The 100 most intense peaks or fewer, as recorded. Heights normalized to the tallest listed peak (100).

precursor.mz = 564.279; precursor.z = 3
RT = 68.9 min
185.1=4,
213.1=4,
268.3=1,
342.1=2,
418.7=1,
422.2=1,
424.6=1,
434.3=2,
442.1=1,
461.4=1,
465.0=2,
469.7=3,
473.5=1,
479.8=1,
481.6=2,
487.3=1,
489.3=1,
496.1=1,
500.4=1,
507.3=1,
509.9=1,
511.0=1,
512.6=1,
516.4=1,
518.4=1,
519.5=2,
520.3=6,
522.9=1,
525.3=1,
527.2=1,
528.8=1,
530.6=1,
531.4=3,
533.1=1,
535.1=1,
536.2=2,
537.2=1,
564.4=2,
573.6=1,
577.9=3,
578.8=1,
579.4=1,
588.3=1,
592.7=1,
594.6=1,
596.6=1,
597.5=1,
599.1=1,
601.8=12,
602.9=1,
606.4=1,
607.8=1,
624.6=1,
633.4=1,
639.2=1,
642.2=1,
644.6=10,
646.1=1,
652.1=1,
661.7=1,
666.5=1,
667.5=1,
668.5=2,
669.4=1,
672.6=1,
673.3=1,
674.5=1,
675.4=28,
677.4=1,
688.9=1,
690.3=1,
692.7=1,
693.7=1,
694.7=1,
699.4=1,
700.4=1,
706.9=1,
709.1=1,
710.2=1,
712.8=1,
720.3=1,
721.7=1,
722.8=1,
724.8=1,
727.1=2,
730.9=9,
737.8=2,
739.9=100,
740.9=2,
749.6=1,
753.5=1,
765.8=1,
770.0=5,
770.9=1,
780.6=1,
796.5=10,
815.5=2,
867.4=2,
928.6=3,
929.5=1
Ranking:
- VLEFYTAFSHSFSR	0.99
Mods: none
Molecular formula: C80H111N19O22
Calculated mass: 1689.8151 Da
Matched intensity: 62%
Cleavages seen: 7 of 13
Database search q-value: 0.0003
Peak assignments:
y7++: 434.3
y8++: 469.7
y9++: 520.3
y10++: 601.8
y11++: 675.4
y12++: 739.9
y13++: 796.5
y13+++: 531.4
b2+: 213.1
y12-H2O++: 730.9
a2+: 185.1

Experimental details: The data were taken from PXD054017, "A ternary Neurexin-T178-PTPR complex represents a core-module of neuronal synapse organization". Species listed for the study: Mus musculus and Rattus norvegicus. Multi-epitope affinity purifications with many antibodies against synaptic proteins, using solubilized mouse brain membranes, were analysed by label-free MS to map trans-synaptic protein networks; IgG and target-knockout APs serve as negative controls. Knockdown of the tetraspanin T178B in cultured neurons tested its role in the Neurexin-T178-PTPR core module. Proteins were subjected to digestion with trypsin. The fragments were produced by CID. MS2 resolution: low (0.5 m/z tolerance).